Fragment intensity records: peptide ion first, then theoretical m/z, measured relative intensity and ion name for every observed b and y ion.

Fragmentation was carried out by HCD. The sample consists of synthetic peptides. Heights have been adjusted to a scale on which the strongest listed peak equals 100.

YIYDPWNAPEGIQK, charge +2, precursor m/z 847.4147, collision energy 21
147.11 6 y1
275.17 15 y2
277.15 67 b2
388.26 2 y3
440.22 17 b3
445.28 7 y4
555.24 58 b4
570.30 58 y10^2
574.32 2 y5
627.81 17 y11^2
652.30 4 b5
671.37 56 y6
709.34 54 y12^2
742.41 28 y7
765.88 4 y13^2
856.45 19 y8
952.42 10 b7
1023.46 24 b8
1042.53 8 y9
1139.58 100 y10
1249.55 2 b10
1254.61 34 y11
1306.57 1 b11
1417.67 36 y12
1419.66 7 b12
1547.72 4 b13

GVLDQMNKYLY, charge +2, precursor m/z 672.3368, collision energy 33
157.10 44 b2
182.08 100 y1
270.18 20 b3
295.17 35 y2
385.21 11 b4
443.73 5 b8^2
458.23 2 y3
513.27 8 b5
586.32 10 y4
644.31 13 b6
700.37 11 y5
758.35 9 b7
831.41 10 y6
886.45 24 b8
959.47 4 y7
1049.51 64 b9
1074.49 11 y8
1162.59 13 b10
1187.58 4 y9

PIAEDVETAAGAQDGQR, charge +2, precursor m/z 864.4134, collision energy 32
175.12 9 y1
211.14 64 b2
282.18 49 b3
360.20 72 y3
411.22 36 b4
475.23 9 y4
526.25 67 b5
603.28 15 y5
625.32 20 b6
674.32 13 y6
731.34 70 y7
754.36 17 b7
802.38 78 y8
855.41 14 b8
873.42 62 y9
974.47 91 y10
1103.51 100 y11
1202.58 42 y12
1317.60 37 y13
1446.65 22 y14
1517.68 41 y15

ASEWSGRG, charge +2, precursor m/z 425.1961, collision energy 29
159.08 21 b2
281.64 4 y5^2
288.12 6 b3
289.16 18 y3
376.19 82 y4
562.27 100 y5
691.32 44 y6
778.35 14 y7

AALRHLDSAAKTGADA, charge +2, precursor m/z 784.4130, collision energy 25
205.08 2 y2
412.27 4 b4
434.19 13 y5
468.26 3 b9^2
503.78 8 b10^2
562.28 12 y6
567.82 16 b11^2
618.35 38 b12^2
633.32 5 y7
646.86 11 b13^2
662.41 6 b6
682.38 42 b14^2
713.38 4 y14^2
739.89 100 b15^2
748.89 13 y15^2
777.44 33 b7
791.39 23 y9
864.47 2 b8
906.42 3 y10
935.51 8 b9
1006.54 22 b10
1134.64 19 b11
1156.56 5 y12

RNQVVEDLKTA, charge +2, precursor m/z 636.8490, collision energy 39
191.10 6 y2
271.15 2 b2
299.18 1 b5^2
319.20 5 y3
399.21 6 b3
498.28 12 b4
592.33 5 b10^2
597.35 10 b5
726.39 10 b6
841.42 100 b7
954.50 12 b8
1082.60 5 b9

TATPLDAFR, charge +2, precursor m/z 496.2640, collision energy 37
173.09 69 b2
175.12 18 y1
274.14 7 b3
322.19 4 y2
359.70 34 y6^2
393.22 54 y3
410.22 2 y7^2
508.25 57 y4
621.34 51 y5
718.39 100 y6
819.44 16 y7
890.47 2 y8

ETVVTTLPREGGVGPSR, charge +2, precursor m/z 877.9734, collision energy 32
175.12 100 y1
231.10 50 b2
330.17 100 b3
506.27 50 y10^2
629.34 100 y7
813.45 100 y16^2

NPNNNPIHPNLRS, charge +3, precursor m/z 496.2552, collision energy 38
106.05 5 y1
212.10 12 b2
262.15 1 y2
293.67 19 y5^2
326.15 5 b3
362.20 27 y6^2
375.24 4 y3
418.74 3 y7^2
440.19 7 b4
467.27 19 y8^2
489.28 11 y4
524.29 2 y9^2
554.23 3 b5
581.31 2 y10^2
586.33 100 y5
638.33 3 y11^2
723.39 32 y6
836.47 3 y7
933.53 10 y8

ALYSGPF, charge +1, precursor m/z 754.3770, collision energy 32
166.09 2 y1
185.13 10 b2
263.14 100 y2
320.16 29 y3
348.19 6 b3
407.19 9 y4
435.22 3 b4
492.25 2 b5
570.26 7 y5

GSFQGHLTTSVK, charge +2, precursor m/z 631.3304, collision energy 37
145.06 10 b2
147.11 100 y1
246.18 33 y2
292.13 6 b3
333.21 29 y3
393.23 15 y7^2
420.19 3 b4
421.74 7 y8^2
434.26 38 y4
485.77 4 y9^2
535.31 73 y5
559.30 12 y10^2
602.82 6 y11^2
614.27 39 b6
648.39 54 y6
727.35 33 b7
785.45 36 y7
828.40 16 b8
842.47 95 y8
929.45 9 b9
970.53 21 y9
1016.48 11 b10
1115.55 3 b11
1117.60 5 y10

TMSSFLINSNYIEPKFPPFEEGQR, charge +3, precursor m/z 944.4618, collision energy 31
175.12 8 y1
233.10 25 b2
320.13 7 b3
360.20 11 y3
407.16 2 b4
480.23 10 y8^2
489.24 9 y4
554.23 3 b5
666.34 12 y11^2
667.31 3 b6
787.40 3 y13^2
862.41 13 y7
863.43 6 b15^2
868.94 4 y14^2
925.96 3 y15^2
959.46 100 y8
969.47 8 y16^2
1026.49 29 y17^2
1083.04 26 y18^2
1106.53 23 y9
1139.58 19 y19^2
1213.11 7 y20^2
1234.62 3 y10
1256.63 8 y21^2
1300.15 11 y22^2
1331.67 71 y11
1460.72 16 y12
1573.80 7 y13
1736.86 3 y14

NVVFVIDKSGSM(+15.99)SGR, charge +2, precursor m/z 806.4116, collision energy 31
175.12 9 y1
214.12 100 b2
232.14 2 y2
313.19 93 b3
319.17 2 y3
460.26 57 b4
470.71 2 y9^2
527.25 9 y10^2
559.32 25 b5
576.79 11 y11^2
610.26 14 y6
650.32 34 y12^2
672.41 5 b6
697.29 30 y7
699.86 48 y13^2
749.39 9 y14^2
787.43 2 b7
825.39 32 y8
940.42 39 y9
1002.56 2 b9
1053.50 52 y10
1152.57 25 y11
1299.64 34 y12
1398.70 11 y13

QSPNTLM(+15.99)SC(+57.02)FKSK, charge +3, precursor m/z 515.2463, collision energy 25
147.11 9 y1
216.10 18 b2
234.14 5 y2
313.15 5 b3
362.24 3 y3
378.69 3 y6^2
452.21 15 y7^2
508.75 20 y8^2
528.24 3 b5
559.27 14 y9^2
616.29 18 y10^2
641.33 1 b6
655.80 8 b11^2
664.82 100 y11^2
669.34 5 y5
699.31 2 b12^2
708.34 16 y12^2
756.37 18 y6
903.41 20 y7
1016.49 1 y8